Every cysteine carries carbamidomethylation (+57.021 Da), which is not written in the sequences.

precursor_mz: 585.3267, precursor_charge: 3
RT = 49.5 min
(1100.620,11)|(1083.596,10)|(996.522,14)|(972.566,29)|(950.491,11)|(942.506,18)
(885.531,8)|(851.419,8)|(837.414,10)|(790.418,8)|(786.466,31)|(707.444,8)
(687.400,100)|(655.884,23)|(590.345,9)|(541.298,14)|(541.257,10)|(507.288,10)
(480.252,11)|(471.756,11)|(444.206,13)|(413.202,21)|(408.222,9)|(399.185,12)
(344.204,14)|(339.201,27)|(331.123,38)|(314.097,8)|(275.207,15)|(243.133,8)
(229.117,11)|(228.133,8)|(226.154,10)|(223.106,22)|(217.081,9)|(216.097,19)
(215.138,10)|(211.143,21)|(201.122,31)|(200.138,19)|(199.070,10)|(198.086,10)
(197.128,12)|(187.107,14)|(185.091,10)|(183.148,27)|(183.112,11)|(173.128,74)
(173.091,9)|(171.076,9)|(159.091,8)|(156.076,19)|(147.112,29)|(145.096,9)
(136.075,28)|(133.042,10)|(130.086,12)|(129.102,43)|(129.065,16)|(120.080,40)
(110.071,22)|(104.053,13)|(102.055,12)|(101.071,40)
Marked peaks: y1 = 147.112 | y2 = 275.207 | y5 = 590.345 | y6 = 687.400 | y6^2 = 344.204 | y7 = 786.466 | y8 = 885.531 | y9 = 972.566 | y10 = 1100.620 | y12^2 = 655.884 | b2 = 216.097 | b3 = 331.123 | b4 = 444.206 | b5 = 541.257 | y1-H2O = 129.102 | y1-NH3 = 130.086 | y3-NH3^2 = 187.107 | y10-NH3 = 1083.596 | b2-H2O = 198.086 | b2-NH3 = 199.070 | b3-NH3 = 314.097 | b8-H2O = 851.419 | b9-H2O = 950.491 | internal-PIQ = 339.201 | internal-PSLD = 413.202 | internal-PSLDK = 541.298 | Q immonium = 101.071
Possible identities:
1. TNDLPIQSVVPSLDKK 99%
Chemical formula: C77H132N20O26; Bonds covered: 12 of 15; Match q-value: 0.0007; From protein: Heat shock 70 kDa protein 4-like isoform X1 (LOC116299018, A0A6P8I4K5); Location: 579-594; Order not shown by the fragments: T1-N2, S12-D14

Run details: The sample material stems from Actinia fragacea. Sample details: extract: SDT buffer protein extract, trypsin digest. Digestion enzyme: trypsin. Instrument: Q Exactive HF (fragmentation by HCD).